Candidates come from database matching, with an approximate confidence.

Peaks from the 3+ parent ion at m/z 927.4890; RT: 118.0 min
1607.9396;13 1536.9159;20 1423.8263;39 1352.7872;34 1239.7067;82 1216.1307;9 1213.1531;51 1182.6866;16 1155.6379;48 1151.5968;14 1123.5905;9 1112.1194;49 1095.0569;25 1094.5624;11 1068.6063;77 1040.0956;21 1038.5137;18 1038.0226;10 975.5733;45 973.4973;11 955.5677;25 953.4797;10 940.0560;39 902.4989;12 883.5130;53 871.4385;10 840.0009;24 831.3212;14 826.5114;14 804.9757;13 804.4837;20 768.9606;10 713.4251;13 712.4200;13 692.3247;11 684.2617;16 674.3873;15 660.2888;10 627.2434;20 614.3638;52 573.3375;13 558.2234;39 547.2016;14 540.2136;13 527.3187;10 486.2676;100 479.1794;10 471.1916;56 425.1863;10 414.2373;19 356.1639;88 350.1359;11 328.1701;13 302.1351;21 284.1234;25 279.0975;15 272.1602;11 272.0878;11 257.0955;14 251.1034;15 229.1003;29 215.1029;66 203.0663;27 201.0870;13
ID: C[Pyro-carbamidomethyl]IVDSSGEALSAALAIGNIELVKPNQK
Assignment confidence: 75%
Other possibilities: anything else [25%]
Explained peaks:
201.0870	EA internal
203.0663	DS internal
215.1029	VD internal
229.1003	a2
257.0955	b2
272.1602	ALS internal
284.1234	VDS-H2O internal
302.1351	VDS internal
328.1701	a3
356.1639	b3
471.1916	b4
486.2676	y4
540.2136	b5-H2O
558.2234	b5
614.3638	y5
627.2434	b6-H2O
684.2617	b7-H2O
712.4200	y13^2
713.4251	y6
768.9606	y14^2
804.4837	y15^2
826.5114	y7
831.3212	b8
840.0009	y16^2
883.5130	y17^2
940.0560	y18^2
975.5733	y19^2
1040.0956	y20^2
1068.6063	y21^2
1112.1194	y22^2
1155.6379	y23^2
1182.6866	y10
1213.1531	y24^2
1239.7067	y11
1352.7872	y12
1423.8263	y13
1536.9159	y14
1607.9396	y15

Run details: Sample origin: Escherichia coli. Experimental condition: strain: K-12; material: cell pellet; medium: M9 minimal medium with glucose. Proteolysis: trypsin. Spectra from Q Exactive Plus, fragmentation method HCD.